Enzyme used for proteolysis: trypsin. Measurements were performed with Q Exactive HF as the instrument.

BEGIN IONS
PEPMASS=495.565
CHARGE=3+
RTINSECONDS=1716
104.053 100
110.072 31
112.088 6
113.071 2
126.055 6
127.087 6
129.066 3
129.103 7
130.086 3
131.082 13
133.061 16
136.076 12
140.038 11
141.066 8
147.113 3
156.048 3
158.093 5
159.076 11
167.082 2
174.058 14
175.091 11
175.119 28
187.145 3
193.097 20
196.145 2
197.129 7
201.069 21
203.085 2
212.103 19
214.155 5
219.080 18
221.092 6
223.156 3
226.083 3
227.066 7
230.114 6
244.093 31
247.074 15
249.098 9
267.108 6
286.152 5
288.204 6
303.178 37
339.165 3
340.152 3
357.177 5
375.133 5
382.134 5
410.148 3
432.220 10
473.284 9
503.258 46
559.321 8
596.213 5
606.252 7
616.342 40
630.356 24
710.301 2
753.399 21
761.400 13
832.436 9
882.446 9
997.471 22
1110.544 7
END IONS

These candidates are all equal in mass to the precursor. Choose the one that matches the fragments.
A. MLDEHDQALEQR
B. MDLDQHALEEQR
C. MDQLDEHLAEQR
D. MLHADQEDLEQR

Pick C, MDQLDEHLAEQR. Matched b and y ions by option: 4 for A, 5 for B, 11 for C and 3 for D.

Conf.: near certain
Marked peaks: 104.053: imm(M) | 110.072: imm(H) | 112.088: imm(R-17) | 158.093: y1-17 | 175.119: y1 | 219.080: a2 | 244.093: DQ internal | 247.074: b2 | 249.098: EH-18 internal | 267.108: EH internal | 286.152: y2-17 | 303.178: y2 | 357.177: DQL internal | 375.133: b3 | 382.134: DEH internal | 432.220: y3 | 503.258: y4 | 616.342: y5 | 753.399: y6 | 882.446: y7 | 997.471: y8 | 1110.544: y9